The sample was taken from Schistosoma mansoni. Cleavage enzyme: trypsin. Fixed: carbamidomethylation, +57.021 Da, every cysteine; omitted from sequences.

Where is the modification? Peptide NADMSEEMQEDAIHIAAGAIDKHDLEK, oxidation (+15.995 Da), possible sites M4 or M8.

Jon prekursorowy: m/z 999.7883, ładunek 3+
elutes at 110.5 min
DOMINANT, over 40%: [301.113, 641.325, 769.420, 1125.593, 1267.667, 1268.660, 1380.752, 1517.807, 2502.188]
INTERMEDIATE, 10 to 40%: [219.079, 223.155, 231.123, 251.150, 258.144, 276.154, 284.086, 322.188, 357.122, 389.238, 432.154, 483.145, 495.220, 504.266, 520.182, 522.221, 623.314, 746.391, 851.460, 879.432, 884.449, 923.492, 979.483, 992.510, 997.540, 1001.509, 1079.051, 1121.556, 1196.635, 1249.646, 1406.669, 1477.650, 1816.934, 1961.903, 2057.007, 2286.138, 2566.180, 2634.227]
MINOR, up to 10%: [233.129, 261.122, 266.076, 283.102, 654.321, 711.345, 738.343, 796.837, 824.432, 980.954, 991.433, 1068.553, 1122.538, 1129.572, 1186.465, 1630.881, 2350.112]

b4 at 432.154, y21 at 2350.112 and y23 at 2566.180 can be explained by M8 but not by M4. The modified site is M8, giving NADMSEEM(ox)QEDAIHIAAGAIDKHDLEK.

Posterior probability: 0.95
Peak assignments: 1517.807 [y14]; 301.113 [b3]; 769.420 [y6]; 1268.660 [y12+i]; 641.325 [y5]; 1267.667 [y12]; 1125.593 [y10]; 1380.752 [y13]; 1196.635 [y11]; 2566.180 [y23]; 504.266 [y4]; 884.449 [y7]; 2286.138 [y21-64]; 2057.007 [y19-17]; 623.314 [y5-18]; 284.086 [b3-17]; 389.238 [y3]; 258.144 [y2-18]; 997.540 [y8]; 851.460 [y16^2]; 495.220 [internal-HDLE]; 322.188 [internal-AIH]; 1406.669 [y25^2]; 1249.646 [y12-18]; 432.154 [b4]; 276.154 [y2]; 251.150 [internal-IH]; 219.079 [internal-MS]; 1816.934 [y17]; 223.155 [internal-IH-28]; 2350.112 [y21]; 283.102 [b3-18]; 1068.553 [y9]; 1630.881 [y15]